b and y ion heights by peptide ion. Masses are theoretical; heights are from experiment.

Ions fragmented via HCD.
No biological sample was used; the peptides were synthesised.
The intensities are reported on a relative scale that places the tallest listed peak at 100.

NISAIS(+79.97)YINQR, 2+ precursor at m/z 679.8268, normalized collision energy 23
- 1131.519 , 100 [y9]
- 228.134 , 64 [b2]
- 860.366 , 49 [y6]
- 566.263 , 45 [y9(2+)]
- 417.220 , 30 [y3]
- 973.450 , 24 [y7]
- 1044.487 , 24 [y8]
- 386.203 , 18 [b4]
- 499.287 , 14 [b5]
- 315.166 , 10 [b3]
- 530.305 , 10 [y4]
- 622.805 , 10 [y10(2+)]
- 175.119 , 9 [y1]
- 693.368 , 8 [y5]
- 303.178 , 7 [y2]
- 942.433 , 7 [b8]
- 487.229 , 5 [y7(2+)]

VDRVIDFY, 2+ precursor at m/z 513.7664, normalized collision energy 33
- 698.383 , 100 [b6]
- 182.081 , 38 [y1]
- 845.452 , 24 [b7]
- 583.356 , 11 [b5]
- 329.150 , 8 [y2]
- 371.204 , 7 [b3]
- 470.272 , 7 [b4]
- 927.457 , 3 [y7]
- 349.695 , 2 [b6(2+)]
- 812.430 , 1 [y6]

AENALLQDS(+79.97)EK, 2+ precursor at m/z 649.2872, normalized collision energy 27
- 799.323 , 100 [y6]
- 912.407 , 72 [y7]
- 386.167 , 50 [b4]
- 1097.487 , 47 [y9]
- 201.087 , 40 [b2]
- 315.130 , 38 [b3]
- 983.445 , 32 [y8]
- 499.251 , 23 [b5]
- 558.181 , 16 [y4]
- 686.239 , 12 [y5]
- 612.335 , 11 [b6]
- 443.154 , 10 [y3]
- 549.247 , 8 [y9(2+)]
- 276.155 , 7 [y2]
- 147.113 , 5 [y1]